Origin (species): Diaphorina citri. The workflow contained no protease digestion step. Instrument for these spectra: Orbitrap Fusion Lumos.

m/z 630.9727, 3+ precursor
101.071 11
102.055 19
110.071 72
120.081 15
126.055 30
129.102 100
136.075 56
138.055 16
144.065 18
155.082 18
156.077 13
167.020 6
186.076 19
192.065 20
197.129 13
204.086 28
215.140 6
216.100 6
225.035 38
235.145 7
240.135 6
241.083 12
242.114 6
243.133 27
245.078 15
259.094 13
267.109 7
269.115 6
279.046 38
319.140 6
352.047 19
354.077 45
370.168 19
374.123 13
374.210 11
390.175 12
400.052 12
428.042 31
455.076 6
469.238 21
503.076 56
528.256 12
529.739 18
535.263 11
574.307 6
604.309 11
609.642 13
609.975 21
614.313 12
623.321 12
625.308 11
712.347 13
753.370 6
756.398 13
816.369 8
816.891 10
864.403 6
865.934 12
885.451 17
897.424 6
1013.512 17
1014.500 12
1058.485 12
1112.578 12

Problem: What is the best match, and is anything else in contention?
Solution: PGSQVYM[Oxidation]VQETRTHEI
Posterior probability: 99%

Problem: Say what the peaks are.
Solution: 756.398 y6 | 885.451 y7 | 1013.512 y8 | 1112.578 y9 | 897.424 y15 2+ | 155.082 b2 | 242.114 b3 | 370.168 b4 | 469.238 b5 | 243.133 y2-H2O | 816.891 y13-NH3 2+ | 609.642 prec-CH4SO 3+ | 625.308 prec-NH3 3+ | 101.071 imm. Q | 102.055 imm. E | 110.071 imm. H | 136.075 imm. Y | 609.975 prec-CH4SO 3+ M+1

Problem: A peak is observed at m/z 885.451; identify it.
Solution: The ion y7 accounts for m/z 885.451: the last 7 residues (ETRTHEI), charge 1+.